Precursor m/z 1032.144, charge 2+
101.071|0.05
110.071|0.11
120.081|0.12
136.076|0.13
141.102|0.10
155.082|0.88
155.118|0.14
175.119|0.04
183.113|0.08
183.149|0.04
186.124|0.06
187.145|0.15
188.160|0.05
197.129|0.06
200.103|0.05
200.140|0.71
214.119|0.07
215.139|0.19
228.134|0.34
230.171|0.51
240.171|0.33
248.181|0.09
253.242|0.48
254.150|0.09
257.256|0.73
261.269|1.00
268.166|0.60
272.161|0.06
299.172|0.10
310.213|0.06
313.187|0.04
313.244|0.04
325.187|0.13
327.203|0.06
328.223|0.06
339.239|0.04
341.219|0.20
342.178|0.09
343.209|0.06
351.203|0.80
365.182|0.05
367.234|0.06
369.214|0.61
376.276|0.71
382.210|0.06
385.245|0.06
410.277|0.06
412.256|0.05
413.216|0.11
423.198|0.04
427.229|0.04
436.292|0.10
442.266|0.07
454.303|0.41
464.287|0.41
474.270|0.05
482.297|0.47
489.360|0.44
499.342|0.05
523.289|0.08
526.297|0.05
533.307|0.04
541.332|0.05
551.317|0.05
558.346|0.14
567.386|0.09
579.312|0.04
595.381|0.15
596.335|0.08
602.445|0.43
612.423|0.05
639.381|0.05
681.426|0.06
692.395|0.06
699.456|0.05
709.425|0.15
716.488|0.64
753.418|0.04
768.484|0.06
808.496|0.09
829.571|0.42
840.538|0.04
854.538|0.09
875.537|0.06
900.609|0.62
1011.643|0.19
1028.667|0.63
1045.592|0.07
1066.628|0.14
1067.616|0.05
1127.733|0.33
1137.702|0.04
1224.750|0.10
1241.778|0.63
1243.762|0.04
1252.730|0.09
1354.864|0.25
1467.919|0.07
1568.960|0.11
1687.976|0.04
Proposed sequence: NIPGITLINVQALNLLK[TMT6plex]
Probability correct: 0.99
Chemical formula: C92[13C]4H168N23[15N]O25; Theoretical neutral mass: 2062.2717 Da; Explained intensity: 57%; Bond coverage: 14 of 16; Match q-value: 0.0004; Taxon: Mytilus galloprovincialis; Neutral mass: 2062.273 Da; Order not shown by the fragments: N1-I2, I5-T6
Fragment ions: 101.071 (Q immonium), 200.140 (a2), 228.134 (b2), 230.171 (whole tag), 254.150 (int GIT-H2O), 268.166 (int IPG), 272.161 (int GIT), 299.172 (int VQA), 310.213 (int ITL-H2O), 313.187 (int QAL), 325.187 (b3), 327.203 (int INV), 328.223 (int ITL), 341.219 (int LIN), 342.178 (int NVQ), 365.182 (b4-NH3), 369.214 (int PGIT), 376.276 (y1), 382.210 (b4), 385.245 (int GITL), 412.256 (int VQAL), 413.216 (int NVQA), 427.229 (int QALN), 442.266 (int TLIN), 454.303 (int LNLL), 482.297 (int PGITL), 489.360 (y2), 579.312 (b6-NH3), 595.381 (int PGITLI), 596.335 (b6), 602.445 (y3), 681.426 (a7), 692.395 (b7-NH3), 699.456 (y4-NH3), 709.425 (b7), 716.488 (y4), 829.571 (y5), 900.609 (y6), 1011.643 (y7-NH3), 1028.667 (y7), 1127.733 (y8), 1224.750 (y9-NH3), 1241.778 (y9), 1354.864 (y10)

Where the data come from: The origin of the sample is Mytilus galloprovincialis. The sample: run type: fraction series; material: gills; mixed conditions: control, solvent control (acetone) and TDCPP 10 µg/L at 7 and 28 days; extract: high pH reversed-phase peptide fraction; fraction: fraction 8. The peptides result from digestion with trypsin. Instrument: LTQ Orbitrap Elite.